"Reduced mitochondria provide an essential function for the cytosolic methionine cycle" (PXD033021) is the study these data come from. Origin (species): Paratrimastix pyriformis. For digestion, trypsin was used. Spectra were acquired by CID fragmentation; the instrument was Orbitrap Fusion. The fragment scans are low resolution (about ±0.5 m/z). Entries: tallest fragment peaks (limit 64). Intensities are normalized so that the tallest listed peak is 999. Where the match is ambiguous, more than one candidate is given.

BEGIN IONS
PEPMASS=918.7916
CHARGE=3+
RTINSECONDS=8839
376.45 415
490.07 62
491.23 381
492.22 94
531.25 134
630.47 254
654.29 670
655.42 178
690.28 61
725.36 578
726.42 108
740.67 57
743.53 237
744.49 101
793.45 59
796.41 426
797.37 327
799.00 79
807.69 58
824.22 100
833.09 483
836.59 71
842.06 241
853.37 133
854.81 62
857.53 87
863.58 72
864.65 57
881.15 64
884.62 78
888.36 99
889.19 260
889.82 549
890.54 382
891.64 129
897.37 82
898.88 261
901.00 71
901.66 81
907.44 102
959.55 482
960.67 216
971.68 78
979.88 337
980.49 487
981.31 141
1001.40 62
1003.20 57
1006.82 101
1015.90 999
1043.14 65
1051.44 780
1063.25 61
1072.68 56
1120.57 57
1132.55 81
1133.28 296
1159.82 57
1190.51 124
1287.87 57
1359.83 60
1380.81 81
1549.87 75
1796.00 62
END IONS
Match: [TMT6plex]-N[Deamidated]SVVLFDDMQTDSLYAAYDK[TMT6plex] [95%]
PTMs: a TMT 6/10/11-plex tag on the N-terminus, deamidation on N1 and a TMT 6/10/11-plex tag on K20
Formula: C117[13C]8H190N24[15N]2O41S
Mass error: +0.7 ppm
Matched intensity: 72%
Bonds covered: 14 of 19
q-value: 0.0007
Precursor neutral mass: 2753.353 Da
Order not fixed by the main ion series: N1-V3, M9-Q10, T11-D12
Assigned peaks:
376.45  y(1) +K[TMT6plex]
491.23  y(2) +D
654.29  y(3) +Y
725.36  y(4) +A
796.41  y(5) +A
959.55  y(6) +Y
1072.68  y(7) +L
1159.82  y(8) +S
1063.25  y(16)++
531.25  b(3) +[TMT6plex]-N[Deamidated]SV
630.47  b(4) +V
743.53  b(5) +L
890.54  b(6) +F
1120.57  b(8) +DD
690.28  b(10)++ +MQ
842.06  b(13)++ +TDS
1796.00  b(14) +L
898.88  b(14)++
979.88  b(15)++ +Y
1015.90  b(16)++ +A
1051.44  b(17)++ +A
1132.55  b(18)++ +Y
1190.51  b(19)++ +D
833.09  b(13)-H2O++
889.82  b(14)-H2O++
1006.82  y(15)++ or b(16)-H2O++
492.22  y(2) M+1
655.42  y(3) M+1
726.42  y(4) M+1
744.49  b(5) M+1
891.64  b(6) M+1
960.67  y(6) M+1